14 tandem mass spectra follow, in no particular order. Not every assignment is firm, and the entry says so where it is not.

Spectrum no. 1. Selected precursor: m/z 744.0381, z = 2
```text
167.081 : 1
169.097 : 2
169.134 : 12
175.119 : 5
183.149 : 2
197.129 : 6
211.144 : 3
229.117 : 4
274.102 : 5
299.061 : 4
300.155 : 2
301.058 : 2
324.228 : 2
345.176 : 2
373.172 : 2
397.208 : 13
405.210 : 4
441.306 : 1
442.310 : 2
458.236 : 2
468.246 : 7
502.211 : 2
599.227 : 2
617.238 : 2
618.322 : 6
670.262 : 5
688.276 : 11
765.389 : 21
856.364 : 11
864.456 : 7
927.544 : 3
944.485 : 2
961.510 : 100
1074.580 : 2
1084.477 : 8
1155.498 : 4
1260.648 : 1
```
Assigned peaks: no assignments
Best candidate: unidentified

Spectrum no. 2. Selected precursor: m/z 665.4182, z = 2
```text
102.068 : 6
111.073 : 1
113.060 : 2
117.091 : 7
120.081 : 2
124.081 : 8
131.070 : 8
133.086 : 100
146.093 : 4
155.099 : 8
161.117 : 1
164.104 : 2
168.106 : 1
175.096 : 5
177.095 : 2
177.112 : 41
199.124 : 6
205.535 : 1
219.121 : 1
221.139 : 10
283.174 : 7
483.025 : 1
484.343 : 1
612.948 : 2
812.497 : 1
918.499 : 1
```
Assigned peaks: no assignments
Best candidate: none found

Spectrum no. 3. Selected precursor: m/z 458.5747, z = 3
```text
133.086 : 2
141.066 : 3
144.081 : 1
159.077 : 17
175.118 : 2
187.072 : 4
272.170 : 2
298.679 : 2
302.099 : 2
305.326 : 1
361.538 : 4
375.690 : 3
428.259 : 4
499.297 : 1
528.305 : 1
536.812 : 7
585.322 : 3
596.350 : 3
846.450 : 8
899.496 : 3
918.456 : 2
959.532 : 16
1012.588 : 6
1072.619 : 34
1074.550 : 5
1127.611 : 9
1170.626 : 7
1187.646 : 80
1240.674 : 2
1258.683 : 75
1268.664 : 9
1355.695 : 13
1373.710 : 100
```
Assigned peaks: no assignments
Best candidate: unknown

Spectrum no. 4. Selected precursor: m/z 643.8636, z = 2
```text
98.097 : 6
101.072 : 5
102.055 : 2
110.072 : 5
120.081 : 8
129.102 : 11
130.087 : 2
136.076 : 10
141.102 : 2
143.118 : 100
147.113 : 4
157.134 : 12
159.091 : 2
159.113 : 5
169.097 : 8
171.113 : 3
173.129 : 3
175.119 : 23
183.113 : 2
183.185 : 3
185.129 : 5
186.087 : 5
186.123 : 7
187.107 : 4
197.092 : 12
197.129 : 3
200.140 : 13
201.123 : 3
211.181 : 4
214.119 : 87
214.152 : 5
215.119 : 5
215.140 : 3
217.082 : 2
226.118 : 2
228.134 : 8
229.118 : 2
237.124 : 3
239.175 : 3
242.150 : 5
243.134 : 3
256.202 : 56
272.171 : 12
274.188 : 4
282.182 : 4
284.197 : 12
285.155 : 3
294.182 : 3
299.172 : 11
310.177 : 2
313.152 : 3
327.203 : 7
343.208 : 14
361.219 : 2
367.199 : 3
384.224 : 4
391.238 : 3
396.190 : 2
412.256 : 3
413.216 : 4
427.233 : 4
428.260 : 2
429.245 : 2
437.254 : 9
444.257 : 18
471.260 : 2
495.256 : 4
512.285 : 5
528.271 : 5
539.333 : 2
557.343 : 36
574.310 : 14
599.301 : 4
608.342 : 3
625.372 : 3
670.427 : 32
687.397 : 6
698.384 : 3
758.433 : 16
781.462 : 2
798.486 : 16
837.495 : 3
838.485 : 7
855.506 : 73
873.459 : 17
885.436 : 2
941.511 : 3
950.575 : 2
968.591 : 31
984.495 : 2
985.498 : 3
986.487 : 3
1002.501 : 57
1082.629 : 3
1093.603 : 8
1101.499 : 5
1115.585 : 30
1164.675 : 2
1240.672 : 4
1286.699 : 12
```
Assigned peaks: no assignments
Best candidate: unidentified

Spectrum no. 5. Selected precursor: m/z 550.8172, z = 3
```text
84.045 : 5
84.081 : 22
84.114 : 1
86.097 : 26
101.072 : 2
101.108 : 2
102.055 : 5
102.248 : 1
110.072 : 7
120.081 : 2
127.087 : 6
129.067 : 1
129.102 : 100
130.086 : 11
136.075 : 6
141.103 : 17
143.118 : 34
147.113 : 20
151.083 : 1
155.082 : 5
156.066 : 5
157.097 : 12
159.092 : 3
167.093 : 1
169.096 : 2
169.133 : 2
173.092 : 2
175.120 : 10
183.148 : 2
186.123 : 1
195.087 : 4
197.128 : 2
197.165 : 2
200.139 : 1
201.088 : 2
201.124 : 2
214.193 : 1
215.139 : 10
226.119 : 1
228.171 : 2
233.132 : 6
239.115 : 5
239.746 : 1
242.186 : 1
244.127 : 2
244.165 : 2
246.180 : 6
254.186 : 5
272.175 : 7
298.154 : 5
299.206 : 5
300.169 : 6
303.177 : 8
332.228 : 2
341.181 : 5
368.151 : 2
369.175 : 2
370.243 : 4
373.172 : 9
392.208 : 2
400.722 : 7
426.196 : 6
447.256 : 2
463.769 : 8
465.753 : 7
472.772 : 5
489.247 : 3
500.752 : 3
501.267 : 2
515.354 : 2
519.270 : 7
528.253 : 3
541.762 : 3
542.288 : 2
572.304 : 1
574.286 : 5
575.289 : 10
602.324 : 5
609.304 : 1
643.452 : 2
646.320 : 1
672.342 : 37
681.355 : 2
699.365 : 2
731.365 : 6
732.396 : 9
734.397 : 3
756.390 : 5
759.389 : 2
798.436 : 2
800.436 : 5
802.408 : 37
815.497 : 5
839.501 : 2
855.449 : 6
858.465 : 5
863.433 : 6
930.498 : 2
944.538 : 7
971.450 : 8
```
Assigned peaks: no assignments
Best candidate: unidentified

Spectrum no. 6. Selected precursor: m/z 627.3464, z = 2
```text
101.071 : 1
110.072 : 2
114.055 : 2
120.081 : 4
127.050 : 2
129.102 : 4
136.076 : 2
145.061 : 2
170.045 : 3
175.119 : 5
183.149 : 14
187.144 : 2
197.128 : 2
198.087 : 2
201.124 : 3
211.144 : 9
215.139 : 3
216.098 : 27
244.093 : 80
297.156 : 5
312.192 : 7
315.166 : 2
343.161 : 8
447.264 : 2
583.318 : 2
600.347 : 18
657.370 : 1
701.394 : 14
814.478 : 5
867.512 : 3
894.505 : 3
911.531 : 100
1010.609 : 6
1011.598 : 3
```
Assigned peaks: no assignments
Best candidate: no peptide assigned

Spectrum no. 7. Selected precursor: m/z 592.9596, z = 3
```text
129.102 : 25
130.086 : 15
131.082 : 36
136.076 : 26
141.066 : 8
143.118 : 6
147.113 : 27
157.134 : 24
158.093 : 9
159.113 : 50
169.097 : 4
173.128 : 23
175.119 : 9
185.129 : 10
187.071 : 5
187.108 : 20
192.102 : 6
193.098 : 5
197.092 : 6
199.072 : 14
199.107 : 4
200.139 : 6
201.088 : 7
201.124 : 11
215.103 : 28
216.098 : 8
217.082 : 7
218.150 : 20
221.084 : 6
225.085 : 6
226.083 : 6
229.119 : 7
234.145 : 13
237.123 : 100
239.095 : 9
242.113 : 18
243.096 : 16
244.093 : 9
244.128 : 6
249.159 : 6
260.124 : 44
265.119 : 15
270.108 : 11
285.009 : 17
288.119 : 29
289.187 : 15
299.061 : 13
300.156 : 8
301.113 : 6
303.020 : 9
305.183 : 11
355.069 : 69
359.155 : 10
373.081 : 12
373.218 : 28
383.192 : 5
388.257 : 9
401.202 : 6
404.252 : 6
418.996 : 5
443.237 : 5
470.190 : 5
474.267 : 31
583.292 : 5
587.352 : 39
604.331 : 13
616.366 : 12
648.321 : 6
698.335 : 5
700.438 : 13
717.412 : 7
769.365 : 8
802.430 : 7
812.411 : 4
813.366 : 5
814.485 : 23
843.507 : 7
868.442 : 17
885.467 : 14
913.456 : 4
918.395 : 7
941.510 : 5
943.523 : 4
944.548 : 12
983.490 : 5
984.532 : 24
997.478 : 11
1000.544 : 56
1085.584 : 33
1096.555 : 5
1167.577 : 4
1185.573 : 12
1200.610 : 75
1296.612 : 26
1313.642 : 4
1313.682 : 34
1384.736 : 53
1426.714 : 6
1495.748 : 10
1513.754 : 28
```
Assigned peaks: no assignments
Best candidate: none found

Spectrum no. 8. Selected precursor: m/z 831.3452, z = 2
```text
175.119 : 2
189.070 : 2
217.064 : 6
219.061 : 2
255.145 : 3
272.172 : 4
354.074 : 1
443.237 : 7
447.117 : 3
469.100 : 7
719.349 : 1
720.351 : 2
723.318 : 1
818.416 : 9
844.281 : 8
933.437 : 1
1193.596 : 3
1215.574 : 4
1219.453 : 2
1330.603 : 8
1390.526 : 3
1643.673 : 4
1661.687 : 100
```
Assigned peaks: no assignments
Best candidate: unassigned

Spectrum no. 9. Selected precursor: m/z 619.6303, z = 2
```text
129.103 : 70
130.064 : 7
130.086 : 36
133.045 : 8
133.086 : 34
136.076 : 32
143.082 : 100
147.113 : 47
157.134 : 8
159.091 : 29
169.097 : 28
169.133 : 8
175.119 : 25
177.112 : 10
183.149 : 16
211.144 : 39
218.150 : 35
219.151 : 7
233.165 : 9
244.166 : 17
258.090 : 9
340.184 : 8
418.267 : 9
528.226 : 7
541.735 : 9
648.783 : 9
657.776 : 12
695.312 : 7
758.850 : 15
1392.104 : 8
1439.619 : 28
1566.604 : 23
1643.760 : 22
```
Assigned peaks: no assignments
Best candidate: not identified

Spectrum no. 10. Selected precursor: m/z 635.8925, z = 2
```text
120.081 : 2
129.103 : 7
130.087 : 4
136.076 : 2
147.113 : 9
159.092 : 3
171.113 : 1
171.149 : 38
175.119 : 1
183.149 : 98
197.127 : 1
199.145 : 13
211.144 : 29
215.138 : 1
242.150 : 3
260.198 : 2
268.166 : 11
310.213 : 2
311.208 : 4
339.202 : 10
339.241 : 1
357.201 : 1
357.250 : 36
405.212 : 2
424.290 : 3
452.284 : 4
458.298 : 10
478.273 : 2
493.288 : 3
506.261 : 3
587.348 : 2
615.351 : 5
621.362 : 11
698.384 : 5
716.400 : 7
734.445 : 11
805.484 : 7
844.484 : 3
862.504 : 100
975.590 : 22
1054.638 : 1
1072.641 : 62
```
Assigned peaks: no assignments
Best candidate: none found

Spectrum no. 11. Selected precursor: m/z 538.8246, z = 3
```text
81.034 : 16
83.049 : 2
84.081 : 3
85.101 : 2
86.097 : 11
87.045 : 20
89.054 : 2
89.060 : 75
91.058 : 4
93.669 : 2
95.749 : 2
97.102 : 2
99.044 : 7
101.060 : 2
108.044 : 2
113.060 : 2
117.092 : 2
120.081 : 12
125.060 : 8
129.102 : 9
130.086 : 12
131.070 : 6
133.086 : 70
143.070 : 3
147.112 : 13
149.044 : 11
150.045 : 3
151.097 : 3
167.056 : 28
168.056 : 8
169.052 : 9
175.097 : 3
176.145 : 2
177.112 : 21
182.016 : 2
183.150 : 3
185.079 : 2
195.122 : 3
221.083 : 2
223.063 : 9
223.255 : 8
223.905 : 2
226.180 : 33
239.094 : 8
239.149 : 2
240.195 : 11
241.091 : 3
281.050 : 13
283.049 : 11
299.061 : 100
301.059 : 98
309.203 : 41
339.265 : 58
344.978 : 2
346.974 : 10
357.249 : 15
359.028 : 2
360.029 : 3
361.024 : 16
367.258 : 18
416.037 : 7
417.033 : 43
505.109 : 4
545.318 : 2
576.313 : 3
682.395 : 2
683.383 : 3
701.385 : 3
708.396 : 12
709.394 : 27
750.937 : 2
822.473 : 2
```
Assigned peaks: no assignments
Best candidate: unassigned

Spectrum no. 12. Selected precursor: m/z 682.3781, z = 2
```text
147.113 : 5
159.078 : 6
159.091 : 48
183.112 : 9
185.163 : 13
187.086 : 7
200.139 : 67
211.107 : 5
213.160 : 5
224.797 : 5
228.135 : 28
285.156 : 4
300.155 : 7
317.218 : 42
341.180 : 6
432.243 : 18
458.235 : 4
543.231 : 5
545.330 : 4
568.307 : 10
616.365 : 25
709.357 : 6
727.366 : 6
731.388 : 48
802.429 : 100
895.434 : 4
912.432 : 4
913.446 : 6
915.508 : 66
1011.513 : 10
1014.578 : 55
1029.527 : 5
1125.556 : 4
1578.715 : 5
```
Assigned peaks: no assignments
Best candidate: not identified

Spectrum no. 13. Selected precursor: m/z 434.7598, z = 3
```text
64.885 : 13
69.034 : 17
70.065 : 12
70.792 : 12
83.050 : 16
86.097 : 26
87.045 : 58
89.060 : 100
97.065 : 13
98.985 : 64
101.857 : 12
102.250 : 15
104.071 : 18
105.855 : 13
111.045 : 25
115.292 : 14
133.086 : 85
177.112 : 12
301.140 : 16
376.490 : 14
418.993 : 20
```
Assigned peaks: no assignments
Best candidate: no peptide assigned

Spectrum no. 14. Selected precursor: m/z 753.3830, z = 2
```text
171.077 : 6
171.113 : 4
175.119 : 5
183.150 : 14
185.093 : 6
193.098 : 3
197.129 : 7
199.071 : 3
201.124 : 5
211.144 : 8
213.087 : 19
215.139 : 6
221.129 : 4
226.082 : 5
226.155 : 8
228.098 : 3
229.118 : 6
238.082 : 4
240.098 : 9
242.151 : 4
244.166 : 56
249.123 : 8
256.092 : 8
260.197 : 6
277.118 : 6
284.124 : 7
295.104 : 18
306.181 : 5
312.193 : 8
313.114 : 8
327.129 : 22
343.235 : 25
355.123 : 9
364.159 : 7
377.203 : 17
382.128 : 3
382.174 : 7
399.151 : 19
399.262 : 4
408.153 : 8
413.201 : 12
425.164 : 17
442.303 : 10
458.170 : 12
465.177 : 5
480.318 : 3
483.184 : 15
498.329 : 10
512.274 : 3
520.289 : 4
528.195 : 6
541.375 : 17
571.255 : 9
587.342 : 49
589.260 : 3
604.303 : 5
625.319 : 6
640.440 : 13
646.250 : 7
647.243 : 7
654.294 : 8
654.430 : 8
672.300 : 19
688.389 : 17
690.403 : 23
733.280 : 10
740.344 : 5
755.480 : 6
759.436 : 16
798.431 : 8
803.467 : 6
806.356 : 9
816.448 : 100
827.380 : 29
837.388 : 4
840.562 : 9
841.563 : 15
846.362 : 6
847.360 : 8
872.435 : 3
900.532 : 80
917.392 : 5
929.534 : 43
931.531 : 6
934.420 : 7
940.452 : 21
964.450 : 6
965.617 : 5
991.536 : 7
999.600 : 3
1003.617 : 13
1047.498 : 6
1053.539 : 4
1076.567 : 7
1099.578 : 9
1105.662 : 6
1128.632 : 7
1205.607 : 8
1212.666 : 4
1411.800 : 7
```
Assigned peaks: no assignments
Best candidate: no reliable match

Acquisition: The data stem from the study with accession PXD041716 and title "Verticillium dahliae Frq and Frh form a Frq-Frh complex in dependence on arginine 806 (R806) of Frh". The sample was prepared from Verticillium dahliae JR2. Mycelia grown 2 days in simulated xylem medium in light; GFP-trap pull-down; chloroform-methanol extraction; trypsin digestion with RapiGest; StageTip cleanup; LC-MS/MS on Q Exactive HF (HCD); MaxQuant/Perseus label-free analysis. Proteins were cut into peptides with trypsin. Measured on Q Exactive HF. Fragment m/z values are singly charged equivalents where a charge could be assigned, and as recorded otherwise.